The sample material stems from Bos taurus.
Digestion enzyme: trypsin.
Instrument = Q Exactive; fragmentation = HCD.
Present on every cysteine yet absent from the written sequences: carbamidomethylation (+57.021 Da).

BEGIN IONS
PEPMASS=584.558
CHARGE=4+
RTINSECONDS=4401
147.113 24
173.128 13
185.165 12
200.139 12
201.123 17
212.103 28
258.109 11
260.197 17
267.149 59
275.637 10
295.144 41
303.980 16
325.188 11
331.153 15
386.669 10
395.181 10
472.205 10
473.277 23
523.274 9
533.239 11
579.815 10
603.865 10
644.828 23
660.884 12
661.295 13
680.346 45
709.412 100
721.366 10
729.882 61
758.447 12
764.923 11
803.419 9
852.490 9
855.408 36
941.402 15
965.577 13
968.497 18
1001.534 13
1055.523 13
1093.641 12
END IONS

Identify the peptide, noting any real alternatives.
AKM(ox)DAQQEPNIQLDHLNLLK, probability 99%

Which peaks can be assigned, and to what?
147.113 y1
200.139 b2
260.197 y2
325.188 int(PNI)
331.153 b6++
386.669 b7-NH3++
395.181 b7++
473.277 y12+++
533.239 b5
603.865 y10++
660.884 y11++
661.295 b6
709.412 y12++
764.923 y13-H2O++
852.490 y7
965.577 y8
1093.641 y9

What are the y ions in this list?
y1, y2, y7, y8, y9, y10, y11 and y12.

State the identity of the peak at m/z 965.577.
The ion y8 accounts for m/z 965.577: the last 8 residues (LDHLNLLK), charge 1+.